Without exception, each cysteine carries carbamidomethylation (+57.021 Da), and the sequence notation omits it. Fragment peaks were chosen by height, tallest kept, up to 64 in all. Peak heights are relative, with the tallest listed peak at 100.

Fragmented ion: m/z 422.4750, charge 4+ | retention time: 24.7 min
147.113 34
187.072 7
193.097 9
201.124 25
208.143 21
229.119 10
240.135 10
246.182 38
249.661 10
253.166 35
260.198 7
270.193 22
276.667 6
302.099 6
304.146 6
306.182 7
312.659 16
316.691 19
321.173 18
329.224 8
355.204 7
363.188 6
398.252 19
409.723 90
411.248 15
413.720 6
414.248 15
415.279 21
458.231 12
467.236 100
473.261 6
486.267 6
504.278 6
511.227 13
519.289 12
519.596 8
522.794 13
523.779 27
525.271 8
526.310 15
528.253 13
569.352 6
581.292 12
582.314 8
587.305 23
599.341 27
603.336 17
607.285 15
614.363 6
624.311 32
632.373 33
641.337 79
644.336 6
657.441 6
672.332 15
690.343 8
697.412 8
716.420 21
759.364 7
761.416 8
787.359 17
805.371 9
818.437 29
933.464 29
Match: LRQQDLDGELRSEK, probability 0.99
Modifications: none; Elemental formula: C69H119N23O26; Theoretical neutral mass: 1685.8697 Da; Mass error: +0.7 ppm; Explained intensity: 63%; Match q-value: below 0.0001; Measured neutral mass: 1685.871 Da
Fragment assignments:
147.11	y1+
363.19	y3+
519.29	y4+
632.37	y5+
316.69	y5++
761.42	y6+
818.44	y7+
409.72	y7++
933.46	y8+
467.24	y8++
523.78	y9++
581.29	y10++
525.27	y13+++
270.19	b2+
398.25	b3+
526.31	b4+
641.34	b5+
321.17	b5++
614.36	y5-H2O+
458.23	y8-H2O++
253.17	b2-NH3+
624.31	b5-NH3+
312.66	b5-NH3++
187.07	int GE
201.12	int DL-CO
229.12	int DL
302.10	int DGE
486.27	int ELRS
528.25	int RQQD

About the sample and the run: Species listed for the study: Homo sapiens and Mus musculus. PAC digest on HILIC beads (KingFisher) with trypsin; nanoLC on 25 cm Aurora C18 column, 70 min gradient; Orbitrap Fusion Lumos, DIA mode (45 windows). Sample conditions: genotype: JMJD5 wild type. Proteins were subjected to digestion with trypsin. Peptides were fragmented with HCD and the spectra were recorded on Orbitrap Fusion Lumos.